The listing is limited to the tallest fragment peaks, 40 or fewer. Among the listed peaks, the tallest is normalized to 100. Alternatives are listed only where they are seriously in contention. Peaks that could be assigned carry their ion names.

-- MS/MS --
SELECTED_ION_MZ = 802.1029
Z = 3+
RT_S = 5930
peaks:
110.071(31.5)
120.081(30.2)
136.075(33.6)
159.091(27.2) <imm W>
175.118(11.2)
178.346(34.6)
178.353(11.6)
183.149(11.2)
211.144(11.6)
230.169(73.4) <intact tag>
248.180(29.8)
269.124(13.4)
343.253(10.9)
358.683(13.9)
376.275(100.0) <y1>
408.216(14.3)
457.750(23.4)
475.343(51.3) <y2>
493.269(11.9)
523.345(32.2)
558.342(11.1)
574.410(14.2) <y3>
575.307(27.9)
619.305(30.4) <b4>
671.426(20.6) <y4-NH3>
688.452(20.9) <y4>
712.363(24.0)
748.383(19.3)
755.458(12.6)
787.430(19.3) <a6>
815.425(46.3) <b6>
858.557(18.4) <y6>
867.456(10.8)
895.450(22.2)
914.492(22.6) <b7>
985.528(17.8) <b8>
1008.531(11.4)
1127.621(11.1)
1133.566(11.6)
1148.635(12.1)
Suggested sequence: [TMT6plex]-MNSGPVVAM[Oxidation]VWEGLNVVK[TMT6plex] (leaning, 80%); else [TMT6plex]-MNSGPVVAMVW[Oxidation]EGLNVVK[TMT6plex] (doubtful, 15%)
The fragments leave the site open.

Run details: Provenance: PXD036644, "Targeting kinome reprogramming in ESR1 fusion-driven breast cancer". Species listed for the study: Homo sapiens and Mus musculus. Sample details: material: patient-derived xenograft tumor; clinical group: ER-positive breast cancer; fraction: 05. The digestion used trypsin. Instrument: LTQ Orbitrap, HCD.